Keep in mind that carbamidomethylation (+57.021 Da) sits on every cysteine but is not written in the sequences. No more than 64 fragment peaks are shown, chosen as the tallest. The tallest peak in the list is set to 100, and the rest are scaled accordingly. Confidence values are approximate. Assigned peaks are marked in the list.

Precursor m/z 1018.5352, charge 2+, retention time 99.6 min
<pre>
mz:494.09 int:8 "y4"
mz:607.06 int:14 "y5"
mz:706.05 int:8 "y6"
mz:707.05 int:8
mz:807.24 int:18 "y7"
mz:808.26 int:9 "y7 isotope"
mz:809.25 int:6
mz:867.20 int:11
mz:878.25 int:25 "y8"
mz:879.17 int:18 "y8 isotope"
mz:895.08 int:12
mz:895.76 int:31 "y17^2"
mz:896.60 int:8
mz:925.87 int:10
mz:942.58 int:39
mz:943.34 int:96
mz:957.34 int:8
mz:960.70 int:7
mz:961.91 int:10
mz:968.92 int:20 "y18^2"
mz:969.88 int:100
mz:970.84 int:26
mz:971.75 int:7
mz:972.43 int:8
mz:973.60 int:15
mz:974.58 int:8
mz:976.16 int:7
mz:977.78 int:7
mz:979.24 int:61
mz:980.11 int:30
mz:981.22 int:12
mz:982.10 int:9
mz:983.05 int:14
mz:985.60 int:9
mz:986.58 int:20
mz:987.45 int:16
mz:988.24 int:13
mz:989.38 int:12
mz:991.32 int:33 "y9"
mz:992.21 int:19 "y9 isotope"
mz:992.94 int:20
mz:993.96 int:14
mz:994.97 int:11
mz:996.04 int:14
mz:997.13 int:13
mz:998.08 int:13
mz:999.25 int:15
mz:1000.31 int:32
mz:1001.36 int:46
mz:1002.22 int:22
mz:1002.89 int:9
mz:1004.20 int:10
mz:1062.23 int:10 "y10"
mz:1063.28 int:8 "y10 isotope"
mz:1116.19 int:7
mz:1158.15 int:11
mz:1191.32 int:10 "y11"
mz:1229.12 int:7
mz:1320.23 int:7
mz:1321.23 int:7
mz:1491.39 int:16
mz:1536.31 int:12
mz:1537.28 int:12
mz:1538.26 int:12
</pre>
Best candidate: VFGPVSEEEAIATVLEAFK 99%
Elemental formula: C94H146N20O30 | Monoisotopic mass: 2035.0514 Da | Explained intensity: 20% | Bonds covered: 10 of 18 | Residues the ladder does not order: G3-E8, E16-K19

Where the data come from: The digest was prepared with trypsin. The data were collected using CID fragmentation. Fragment tolerance: 0.5 m/z.